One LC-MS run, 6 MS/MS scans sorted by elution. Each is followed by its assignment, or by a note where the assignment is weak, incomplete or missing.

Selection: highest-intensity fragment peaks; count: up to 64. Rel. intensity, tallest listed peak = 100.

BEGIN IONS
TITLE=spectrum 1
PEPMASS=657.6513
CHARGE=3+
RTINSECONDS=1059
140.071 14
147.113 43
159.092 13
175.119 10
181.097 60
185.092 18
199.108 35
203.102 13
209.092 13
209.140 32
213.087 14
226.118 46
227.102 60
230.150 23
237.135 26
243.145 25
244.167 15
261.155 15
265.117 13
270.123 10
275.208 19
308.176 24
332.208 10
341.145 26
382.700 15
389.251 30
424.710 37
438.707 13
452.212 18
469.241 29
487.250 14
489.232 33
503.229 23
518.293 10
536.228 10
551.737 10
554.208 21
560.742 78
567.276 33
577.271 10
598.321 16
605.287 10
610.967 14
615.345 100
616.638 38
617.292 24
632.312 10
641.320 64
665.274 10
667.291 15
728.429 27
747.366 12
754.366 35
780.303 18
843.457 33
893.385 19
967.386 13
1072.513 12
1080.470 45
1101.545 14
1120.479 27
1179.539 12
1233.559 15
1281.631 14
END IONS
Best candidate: no peptide assigned

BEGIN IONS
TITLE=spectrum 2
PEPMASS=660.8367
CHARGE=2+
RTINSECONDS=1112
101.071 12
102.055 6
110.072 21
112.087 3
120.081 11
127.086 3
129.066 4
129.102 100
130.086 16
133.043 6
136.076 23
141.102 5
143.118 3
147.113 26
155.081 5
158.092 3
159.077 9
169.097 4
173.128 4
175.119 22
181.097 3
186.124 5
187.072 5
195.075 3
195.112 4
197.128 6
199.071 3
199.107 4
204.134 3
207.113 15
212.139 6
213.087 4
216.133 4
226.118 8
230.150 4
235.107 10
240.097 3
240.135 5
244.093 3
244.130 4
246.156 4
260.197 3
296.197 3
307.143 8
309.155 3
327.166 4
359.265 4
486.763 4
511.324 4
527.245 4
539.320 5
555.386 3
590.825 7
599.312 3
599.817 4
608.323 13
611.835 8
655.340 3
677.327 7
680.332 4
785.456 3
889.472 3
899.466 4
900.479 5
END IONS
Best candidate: DKM[+57.0215]LVIEQC[+57.0215]K (more likely than not, 70%)
Matched peaks:
101.07 → immonium Q
102.06 → immonium E
129.10 → y1-H2O+
130.09 → y1-NH3+
133.04 → immonium C(cam)
147.11 → y1+
216.13 → a2+
226.12 → b2-H2O+
244.13 → b2+
307.14 → y2+
677.33 → y5+
889.47 → y7+

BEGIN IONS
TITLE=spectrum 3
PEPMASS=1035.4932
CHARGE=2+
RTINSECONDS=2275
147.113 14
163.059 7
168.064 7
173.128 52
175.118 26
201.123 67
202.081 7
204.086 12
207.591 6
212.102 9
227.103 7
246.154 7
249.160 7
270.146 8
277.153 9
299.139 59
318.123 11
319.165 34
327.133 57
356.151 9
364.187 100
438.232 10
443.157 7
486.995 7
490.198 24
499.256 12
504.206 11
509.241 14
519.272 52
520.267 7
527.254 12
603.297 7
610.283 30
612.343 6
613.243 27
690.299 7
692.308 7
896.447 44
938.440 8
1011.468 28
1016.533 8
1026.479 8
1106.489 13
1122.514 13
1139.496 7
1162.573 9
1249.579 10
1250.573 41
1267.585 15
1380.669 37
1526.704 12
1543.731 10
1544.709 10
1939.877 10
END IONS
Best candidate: SLYYYIQQDTK[+57.0215]GDYQK (more likely than not, 70%)
Matched peaks:
147.11 → y1+
173.13 → a2+
201.12 → b2+
249.16 → internal LY-CO
277.15 → internal LY
299.14 → internal YY-CO
327.13 → internal YY
364.19 → b3+
438.23 → y3+
490.20 → internal YYY
499.26 → a4+
509.24 → b4-H2O+
527.25 → b4+
610.28 → y5+
896.45 → y7+
1011.47 → y8+
1026.48 → prec-H2O++
1122.51 → y9-NH3+
1249.58 → y10-H2O+
1250.57 → y10-NH3+
1267.59 → y10+
1380.67 → y11+
1526.70 → y12-NH3+
1543.73 → y12+

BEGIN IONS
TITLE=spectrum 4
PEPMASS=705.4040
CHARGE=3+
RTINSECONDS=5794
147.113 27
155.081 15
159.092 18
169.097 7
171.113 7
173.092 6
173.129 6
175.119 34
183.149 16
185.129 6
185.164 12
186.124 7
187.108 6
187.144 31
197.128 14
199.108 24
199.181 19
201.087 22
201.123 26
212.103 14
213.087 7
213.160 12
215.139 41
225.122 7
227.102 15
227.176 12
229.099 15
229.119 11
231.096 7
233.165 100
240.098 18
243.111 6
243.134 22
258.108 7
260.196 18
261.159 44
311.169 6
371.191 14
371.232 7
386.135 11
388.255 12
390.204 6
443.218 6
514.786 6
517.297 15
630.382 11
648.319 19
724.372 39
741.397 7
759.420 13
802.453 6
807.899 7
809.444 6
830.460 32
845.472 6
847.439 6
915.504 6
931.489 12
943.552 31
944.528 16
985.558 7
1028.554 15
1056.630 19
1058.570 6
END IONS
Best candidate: unknown

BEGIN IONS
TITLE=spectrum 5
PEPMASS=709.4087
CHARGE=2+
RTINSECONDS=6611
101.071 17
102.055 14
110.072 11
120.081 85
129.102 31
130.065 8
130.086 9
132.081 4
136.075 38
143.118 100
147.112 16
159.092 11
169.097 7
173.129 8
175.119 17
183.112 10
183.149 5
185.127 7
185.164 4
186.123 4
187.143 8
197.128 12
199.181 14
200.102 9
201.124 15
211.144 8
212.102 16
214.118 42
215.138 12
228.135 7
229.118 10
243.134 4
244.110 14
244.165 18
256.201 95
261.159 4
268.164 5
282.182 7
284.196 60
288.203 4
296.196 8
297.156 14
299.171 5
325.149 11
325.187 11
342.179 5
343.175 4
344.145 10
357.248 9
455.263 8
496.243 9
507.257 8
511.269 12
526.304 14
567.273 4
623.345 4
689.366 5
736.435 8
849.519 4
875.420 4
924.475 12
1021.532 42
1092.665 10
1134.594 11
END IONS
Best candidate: [+57.0215]-IIIPPFLAYGEK (more likely than not, 65%)
Matched peaks:
102.06 → immonium E
120.08 → immonium F
129.10 → y1-H2O+
130.09 → y1-NH3+
136.08 → immonium Y
143.12 → a1+
147.11 → y1+
183.15 → internal IP-CO
185.13 → internal LA
211.14 → internal IP
256.20 → a2+
261.16 → internal FL
284.20 → b2+
342.18 → internal PPF
455.26 → internal IPPF
496.24 → y4+
511.27 → y9++
526.30 → internal PPFLA
567.27 → y5+
689.37 → internal PPFLAY
924.48 → y8+
1021.53 → y9+

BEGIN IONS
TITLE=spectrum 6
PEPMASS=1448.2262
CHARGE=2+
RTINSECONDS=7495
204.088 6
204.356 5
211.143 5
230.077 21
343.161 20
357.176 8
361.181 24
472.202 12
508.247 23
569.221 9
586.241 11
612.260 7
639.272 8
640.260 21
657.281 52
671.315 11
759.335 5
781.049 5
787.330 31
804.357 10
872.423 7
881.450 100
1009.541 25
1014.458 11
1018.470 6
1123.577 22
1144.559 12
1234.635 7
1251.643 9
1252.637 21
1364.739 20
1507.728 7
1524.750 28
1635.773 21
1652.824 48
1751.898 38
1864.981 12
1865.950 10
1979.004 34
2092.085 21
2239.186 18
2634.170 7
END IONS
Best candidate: [+57.0215]-GDLENAFLNLVQC[+57.0215]IQNKPLYFADR (about even, 55%) / GD[+57.0215]LENAFLNLVQC[+57.0215]IQNKPLYFADR (less likely, 5%)
These differ only in where the modification sits.
Matched peaks for the leading candidate:
211.14 → internal PL
230.08 → b2+
343.16 → b3+
357.18 → internal LEN
361.18 → y3+
472.20 → b4+
508.25 → y4+
569.22 → b5-NH3+
586.24 → b5+
639.27 → b6-H2O+
640.26 → b6-NH3+
657.28 → b6+
671.32 → y5+
787.33 → b7-NH3+
804.36 → b7+
881.45 → y7+
1009.54 → y8+
1014.46 → b9-NH3+
1123.58 → y9+
1144.56 → b10+
1234.64 → y10-NH3+
1251.64 → y10+
1364.74 → y11+
1507.73 → y12-NH3+
1524.75 → y12+
1635.77 → y13-NH3+
1652.82 → y13+
1751.90 → y14+
1864.98 → y15+
1979.00 → y16+
2092.09 → y17+
2239.19 → y18+

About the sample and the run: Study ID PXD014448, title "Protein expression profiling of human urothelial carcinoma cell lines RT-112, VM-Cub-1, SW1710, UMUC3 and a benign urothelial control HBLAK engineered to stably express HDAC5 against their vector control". Derived from Homo sapiens. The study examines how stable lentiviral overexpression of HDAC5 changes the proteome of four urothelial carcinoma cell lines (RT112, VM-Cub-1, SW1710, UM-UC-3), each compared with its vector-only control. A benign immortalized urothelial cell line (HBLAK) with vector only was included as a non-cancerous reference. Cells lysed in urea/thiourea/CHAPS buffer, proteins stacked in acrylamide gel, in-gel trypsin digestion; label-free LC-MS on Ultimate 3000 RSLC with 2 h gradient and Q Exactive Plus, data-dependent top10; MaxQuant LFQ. Recorded for this sample: strain: UM-UC-3; material: cultured cells; genotype: empty vector control; health: urothelial carcinoma; medium: DMEM GlutaMAX with 10% fetal calf serum. Digestion was done with trypsin. Fragmentation method: HCD.